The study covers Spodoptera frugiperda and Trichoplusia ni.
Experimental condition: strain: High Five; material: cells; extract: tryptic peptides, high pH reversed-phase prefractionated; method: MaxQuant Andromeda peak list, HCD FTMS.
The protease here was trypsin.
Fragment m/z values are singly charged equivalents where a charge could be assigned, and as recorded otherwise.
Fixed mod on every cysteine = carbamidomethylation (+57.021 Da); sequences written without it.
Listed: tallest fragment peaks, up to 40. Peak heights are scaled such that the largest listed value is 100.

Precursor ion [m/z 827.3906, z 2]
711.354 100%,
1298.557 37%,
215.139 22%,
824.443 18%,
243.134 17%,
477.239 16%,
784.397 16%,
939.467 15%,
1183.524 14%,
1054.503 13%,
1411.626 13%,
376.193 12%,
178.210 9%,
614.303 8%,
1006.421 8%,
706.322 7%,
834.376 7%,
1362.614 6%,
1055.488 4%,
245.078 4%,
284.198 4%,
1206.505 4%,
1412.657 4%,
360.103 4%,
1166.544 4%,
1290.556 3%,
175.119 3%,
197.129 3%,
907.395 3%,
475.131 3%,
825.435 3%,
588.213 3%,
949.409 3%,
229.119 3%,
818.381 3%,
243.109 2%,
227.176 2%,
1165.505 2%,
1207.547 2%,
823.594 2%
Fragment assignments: y1 at 175.119, y4 at 376.193, y5 at 477.239, y6 at 614.303, y7 at 711.354, y8 at 824.443, y9 at 939.467, y10 at 1054.503, y11 at 1183.524, y12 at 1298.557, y13 at 1411.626, y13^2 at 706.322, b2 at 243.134, y11-H2O at 1165.505, a2 at 215.139, precursor-H2O^2 at 818.381, int. LL at 227.176, int. LD at 229.119, int. DE at 245.078, int. DED at 360.103, int. DEDD at 475.131
Proposed peptide: ELLDEDDLPHTGSGR
Estimated confidence: 99%
Modified residues: none
Monoisotopic mass: 1652.7642 Da
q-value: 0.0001
Protein match: Cyclin-H (LOC113501981, A0A7E5WFD6)
Residues: 294-308
Residues whose order the peaks leave open: E1-L2, G12-G14